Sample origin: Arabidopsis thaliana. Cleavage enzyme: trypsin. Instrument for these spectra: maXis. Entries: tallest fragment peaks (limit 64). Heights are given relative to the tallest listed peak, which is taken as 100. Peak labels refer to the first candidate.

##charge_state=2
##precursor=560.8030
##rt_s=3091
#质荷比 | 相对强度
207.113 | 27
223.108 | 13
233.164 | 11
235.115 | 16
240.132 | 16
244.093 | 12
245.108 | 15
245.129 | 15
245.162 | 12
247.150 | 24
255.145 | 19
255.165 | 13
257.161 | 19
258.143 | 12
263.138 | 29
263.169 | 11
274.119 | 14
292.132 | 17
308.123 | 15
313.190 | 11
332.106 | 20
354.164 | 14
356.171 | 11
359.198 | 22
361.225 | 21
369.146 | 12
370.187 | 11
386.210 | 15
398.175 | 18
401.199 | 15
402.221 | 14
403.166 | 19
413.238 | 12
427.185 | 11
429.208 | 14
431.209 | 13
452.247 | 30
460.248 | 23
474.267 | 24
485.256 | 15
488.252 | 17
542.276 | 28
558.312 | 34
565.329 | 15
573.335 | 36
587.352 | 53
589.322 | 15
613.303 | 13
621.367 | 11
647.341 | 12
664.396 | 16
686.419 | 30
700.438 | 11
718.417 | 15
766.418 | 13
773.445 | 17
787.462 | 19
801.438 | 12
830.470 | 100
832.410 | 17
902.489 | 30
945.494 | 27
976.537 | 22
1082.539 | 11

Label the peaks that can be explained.
- 474.267: y4
- 587.352: y5 +L
- 700.438: y6 +I
- 787.462: y7 +S
- 902.489: y8 +D
- 647.341: b6
- 257.161: y2-NH3
- 386.210: y3-NH3
- 403.166: b4-H2O

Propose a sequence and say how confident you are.
#1 AFDSILAEVR, 0.99